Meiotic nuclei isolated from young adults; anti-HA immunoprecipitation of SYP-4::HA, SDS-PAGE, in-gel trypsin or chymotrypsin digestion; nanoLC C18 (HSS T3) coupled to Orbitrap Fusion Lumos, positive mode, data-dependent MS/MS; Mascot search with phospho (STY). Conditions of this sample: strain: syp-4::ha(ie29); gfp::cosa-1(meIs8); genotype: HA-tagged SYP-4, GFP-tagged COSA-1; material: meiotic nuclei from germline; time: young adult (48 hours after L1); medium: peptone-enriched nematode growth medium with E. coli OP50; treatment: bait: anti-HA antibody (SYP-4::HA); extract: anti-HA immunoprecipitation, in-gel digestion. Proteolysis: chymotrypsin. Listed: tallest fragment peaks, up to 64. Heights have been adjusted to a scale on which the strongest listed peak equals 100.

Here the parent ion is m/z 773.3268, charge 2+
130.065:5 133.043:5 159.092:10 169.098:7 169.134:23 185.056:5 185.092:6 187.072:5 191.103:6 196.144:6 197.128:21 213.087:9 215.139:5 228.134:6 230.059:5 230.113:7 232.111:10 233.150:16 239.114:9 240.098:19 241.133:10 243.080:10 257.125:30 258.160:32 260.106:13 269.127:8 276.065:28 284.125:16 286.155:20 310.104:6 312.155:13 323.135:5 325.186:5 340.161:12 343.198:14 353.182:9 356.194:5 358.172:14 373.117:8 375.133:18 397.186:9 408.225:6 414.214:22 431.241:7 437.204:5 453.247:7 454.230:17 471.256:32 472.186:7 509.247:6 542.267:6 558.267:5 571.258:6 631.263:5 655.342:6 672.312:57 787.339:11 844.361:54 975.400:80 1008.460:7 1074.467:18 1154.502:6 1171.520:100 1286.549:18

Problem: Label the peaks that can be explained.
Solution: C(cam) immonium 133.04, internal-PV-CO 169.13, internal-DP-CO 185.09, internal-PV 197.13, internal-DP 213.09, a2 232.11, b2 260.11, internal-C[Carbamidomethyl]D 276.07, internal-DPV 312.16, internal-C[Carbamidomethyl]DP 373.12, b3 375.13, b4 472.19, y4 558.27, b5 571.26, y5 672.31, y6 787.34, y7 844.36, y8 975.40, y9 1074.47, y10-NH3 1154.50, y10 1171.52, y11 1286.55

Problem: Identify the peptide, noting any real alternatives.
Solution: VC[Carbamidomethyl]DPVMGDNGRYY, probability 99%